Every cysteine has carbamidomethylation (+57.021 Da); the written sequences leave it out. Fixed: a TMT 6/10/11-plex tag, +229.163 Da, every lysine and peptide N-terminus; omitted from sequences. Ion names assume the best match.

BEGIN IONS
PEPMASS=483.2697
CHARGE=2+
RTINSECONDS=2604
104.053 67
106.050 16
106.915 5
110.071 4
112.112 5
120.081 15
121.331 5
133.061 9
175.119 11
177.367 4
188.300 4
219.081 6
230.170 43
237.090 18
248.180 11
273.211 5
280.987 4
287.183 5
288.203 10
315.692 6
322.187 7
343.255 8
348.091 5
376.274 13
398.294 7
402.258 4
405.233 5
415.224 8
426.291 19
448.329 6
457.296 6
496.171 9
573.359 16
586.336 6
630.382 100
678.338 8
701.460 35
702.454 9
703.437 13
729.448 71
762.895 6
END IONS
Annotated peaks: 104.053 Imm-M | 106.050 y1 | 120.081 Imm-F | 219.081 y2-H2O | 230.170 intact tag | 237.090 y2 | 398.294 a2 | 426.291 b2 | 573.359 b3 | 630.382 b4 | 701.460 a5 | 729.448 b5
Possible sequences:
#1 PVFGVMS - 0.98
Mods: only the fixed ones | Elemental formula: C42[13C]4H73N8[15N]O11S | Calculated mass: 964.5255 Da | Mass error: -0.7 ppm | Share of listed intensity explained: 67% | Neutral mass: 964.525 Da | Residues whose order the peaks leave open: P1-V2

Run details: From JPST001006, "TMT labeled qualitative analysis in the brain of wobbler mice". Taxon: Mus musculus. Brain proteins digested, TMT-labelled, pooled, high-pH reversed-phase fractionated; LC-MS/MS on Q Exactive. Sample details: material: brain; tmt mix: wobbler and wild type; fraction: 5. The digesting enzyme was trypsin. The measurements were made on Q Exactive.